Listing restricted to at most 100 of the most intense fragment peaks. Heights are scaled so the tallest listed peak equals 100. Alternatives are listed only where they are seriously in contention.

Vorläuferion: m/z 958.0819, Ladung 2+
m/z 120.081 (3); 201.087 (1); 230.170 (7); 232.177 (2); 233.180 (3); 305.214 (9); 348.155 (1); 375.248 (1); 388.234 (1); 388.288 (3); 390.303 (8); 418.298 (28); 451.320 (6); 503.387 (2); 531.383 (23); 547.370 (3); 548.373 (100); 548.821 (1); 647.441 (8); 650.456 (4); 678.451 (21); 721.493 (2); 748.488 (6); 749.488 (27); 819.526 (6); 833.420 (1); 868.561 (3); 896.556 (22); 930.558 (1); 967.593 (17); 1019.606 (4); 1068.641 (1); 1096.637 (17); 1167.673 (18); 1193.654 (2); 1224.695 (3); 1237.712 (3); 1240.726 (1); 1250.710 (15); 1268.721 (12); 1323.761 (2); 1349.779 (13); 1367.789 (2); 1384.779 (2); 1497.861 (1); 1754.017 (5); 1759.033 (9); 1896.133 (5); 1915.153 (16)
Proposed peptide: [TMTpro]-LLFAFAEATVPK[TMTpro]
Match confidence: firm
Formula: C80[13C]14H149N15[15N]4O22; Bonds covered: 11 of 11; Protein: Propionyl-CoA carboxylase beta chain, mitochondrial (PCCB, A0A9F2QA25); Species: Python bivittatus; Order not shown by the fragments: none
What each peak is: 548.373 is y2 | 418.298 is b1 | 749.488 is b4 | 531.383 is b2 | 896.556 is b5 | 678.451 is b3 | 1167.673 is b8 | 967.593 is b6 | 1096.637 is b7 | 1915.153 is precursor | 1250.710 is b9-H2O | 1349.779 is b10-H2O | 1268.721 is b9 | 305.214 is whole tag | 647.441 is y3 | 390.303 is a1 | 451.320 is y1 | 748.488 is y4 | 819.526 is y5 | 650.456 is a3 | 1019.606 is y7 | 120.081 is imm. F | 868.561 is a5 | 1237.712 is y9 | 1367.789 is b10 | 721.493 is a4 | 1384.779 is y10 | 503.387 is a2 | 201.087 is int. AE | 1068.641 is a7 | 930.558 is y6-H2O | 1497.861 is y11 | 1240.726 is a9 | 348.155 is int. FAE

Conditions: Source species: Python bivittatus. Conditions of this sample: material: heart ventricle tissue; mixed: pooled feeding timepoints (TMT multiplex). Digestion was done with trypsin. Measurements were performed with Q Exactive HF-X as the instrument. The peak lists were processed by MaxQuant, which moves fragments of known charge to their 1+ m/z.